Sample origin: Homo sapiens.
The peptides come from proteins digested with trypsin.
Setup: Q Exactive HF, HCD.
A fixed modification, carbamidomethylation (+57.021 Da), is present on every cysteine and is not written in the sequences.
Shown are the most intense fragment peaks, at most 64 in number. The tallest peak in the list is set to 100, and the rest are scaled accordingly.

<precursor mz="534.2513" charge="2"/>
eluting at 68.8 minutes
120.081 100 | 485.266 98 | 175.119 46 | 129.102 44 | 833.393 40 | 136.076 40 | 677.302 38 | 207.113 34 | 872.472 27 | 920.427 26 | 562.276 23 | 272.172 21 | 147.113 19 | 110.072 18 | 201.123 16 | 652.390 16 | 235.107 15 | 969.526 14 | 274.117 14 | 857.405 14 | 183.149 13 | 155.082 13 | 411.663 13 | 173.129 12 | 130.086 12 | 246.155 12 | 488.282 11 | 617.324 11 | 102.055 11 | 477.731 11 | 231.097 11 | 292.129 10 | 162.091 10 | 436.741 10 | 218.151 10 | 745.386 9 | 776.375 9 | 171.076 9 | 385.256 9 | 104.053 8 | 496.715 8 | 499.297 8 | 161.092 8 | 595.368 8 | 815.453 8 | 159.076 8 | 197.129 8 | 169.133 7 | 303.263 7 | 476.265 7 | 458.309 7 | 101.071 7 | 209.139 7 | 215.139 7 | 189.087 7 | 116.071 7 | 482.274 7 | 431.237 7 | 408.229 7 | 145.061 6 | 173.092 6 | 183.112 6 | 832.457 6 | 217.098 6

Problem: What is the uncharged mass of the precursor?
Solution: Using (m/z − 1.00728) × 2, the mass is 1066.488 Da.

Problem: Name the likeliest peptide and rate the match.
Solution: FSGVDMNAAR
Certainty: 0.99

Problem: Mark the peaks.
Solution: imm. M 104.053 | imm. F 120.081 | y1 175.119 | a2 207.113 | b2-H2O 217.098 | b2 235.107 | y2 246.155 | b3-H2O 274.117 | b3 292.129 | y4 431.237 | y5 562.276 | y6 677.302 | y7 776.375 | y8 833.393 | y9 920.427

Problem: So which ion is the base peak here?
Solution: m/z 120.081 is due to imm. F, that is, the immonium ion of phenylalanine.